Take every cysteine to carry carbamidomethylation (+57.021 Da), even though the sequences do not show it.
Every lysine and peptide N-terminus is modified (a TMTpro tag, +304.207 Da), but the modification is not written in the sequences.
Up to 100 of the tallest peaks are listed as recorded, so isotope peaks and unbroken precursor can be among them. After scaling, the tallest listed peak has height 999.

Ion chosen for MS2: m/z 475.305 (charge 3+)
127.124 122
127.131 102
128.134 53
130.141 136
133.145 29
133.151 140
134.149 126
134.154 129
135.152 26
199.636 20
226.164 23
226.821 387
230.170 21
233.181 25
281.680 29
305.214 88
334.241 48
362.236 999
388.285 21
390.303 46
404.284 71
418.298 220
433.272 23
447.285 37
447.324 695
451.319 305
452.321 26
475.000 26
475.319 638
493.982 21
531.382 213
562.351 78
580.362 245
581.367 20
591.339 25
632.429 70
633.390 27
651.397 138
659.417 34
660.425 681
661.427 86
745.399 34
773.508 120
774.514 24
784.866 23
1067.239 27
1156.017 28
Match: LLELAEK (confidence 75%); ILEIAEK (confidence 20%)
The sequence fits with Ile and with Leu.
Explained peaks (first sequence): 451.319 -> y1, 226.164 -> y1^2, 580.362 -> y2, 651.397 -> y3, 418.298 -> b1, 531.382 -> b2, 660.425 -> b3, 773.508 -> b4, 562.351 -> y2-18, 281.680 -> y2-18^2, 633.390 -> y3-18, 390.303 -> a1, 632.429 -> a3, 305.214 -> tag ion, 127.124 -> tag reporter, 127.131 -> tag reporter, 128.134 -> tag reporter, 130.141 -> tag reporter, 133.145 -> tag reporter, 133.151 -> tag reporter, 134.149 -> tag reporter, 134.154 -> tag reporter, 135.152 -> tag reporter, 452.321 -> y1 iso1, 581.367 -> y2 iso1, 661.427 -> b3 iso1, 774.514 -> b4 iso1

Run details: Proteins were digested with trypsin. The instrument was Orbitrap Fusion Lumos.